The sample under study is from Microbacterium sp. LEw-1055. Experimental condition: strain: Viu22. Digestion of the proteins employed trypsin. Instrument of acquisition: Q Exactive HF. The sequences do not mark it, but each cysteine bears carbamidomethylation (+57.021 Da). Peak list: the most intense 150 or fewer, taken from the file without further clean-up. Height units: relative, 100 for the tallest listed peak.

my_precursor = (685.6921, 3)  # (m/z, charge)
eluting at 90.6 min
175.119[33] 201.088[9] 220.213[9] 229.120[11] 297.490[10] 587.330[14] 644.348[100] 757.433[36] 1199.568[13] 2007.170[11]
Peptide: VEASHTGGFLAEVLGGGQAVR (confidence 90%)
PTMs: none | Chemical formula: C89H143N27O29 | Calculated monoisotopic mass: 2054.0545 Da | Precursor mass error: -0.0 ppm | Matched intensity: 88% | Order not shown by the fragments: V1-E2, A3-E12, G16-V20
Marked peaks: y1 175.119, internal-EA 201.088, b2 229.120, y6 587.330, y7 644.348, y8 757.433, b12 1199.568